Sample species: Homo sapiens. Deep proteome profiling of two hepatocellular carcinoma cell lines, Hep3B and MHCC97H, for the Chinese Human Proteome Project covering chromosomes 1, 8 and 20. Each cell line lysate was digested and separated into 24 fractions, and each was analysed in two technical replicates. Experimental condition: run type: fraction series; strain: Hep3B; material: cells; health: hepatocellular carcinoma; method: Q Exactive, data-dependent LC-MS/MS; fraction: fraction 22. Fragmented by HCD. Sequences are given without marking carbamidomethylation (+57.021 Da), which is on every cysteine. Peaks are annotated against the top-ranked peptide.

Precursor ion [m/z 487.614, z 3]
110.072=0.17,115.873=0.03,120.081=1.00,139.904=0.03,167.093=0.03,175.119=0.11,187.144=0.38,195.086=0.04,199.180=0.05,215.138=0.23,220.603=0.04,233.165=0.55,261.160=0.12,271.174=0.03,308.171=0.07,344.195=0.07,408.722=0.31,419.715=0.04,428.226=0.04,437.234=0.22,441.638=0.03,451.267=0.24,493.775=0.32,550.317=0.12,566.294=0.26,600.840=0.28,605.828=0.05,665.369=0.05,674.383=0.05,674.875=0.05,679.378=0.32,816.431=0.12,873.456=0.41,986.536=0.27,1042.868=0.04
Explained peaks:
immonium H	110.072
immonium F	120.081
int GH-CO	167.093
y1	175.119
int TL-CO	187.144
int GH	195.086
int TL	215.138
a2	233.165
b2	261.160
y2-NH3	271.174
int LGH	308.171
b3-H2O	344.195
y6++	408.722
y7-H2O++	428.226
y7++	437.234
y3	451.267
y8++	493.775
y9++	550.317
y4	566.294
y10++	600.840
y11-H2O++	665.369
y5	679.378
y6	816.431
y7	873.456
y8	986.536
Shortlist:
1. LFTLLGHLDYIR, almost certain, 99%
Monoisotopic mass: 1459.8187 Da
Bonds covered: 9 of 11
Residues the ladder does not order: L1-F2, Y10-I11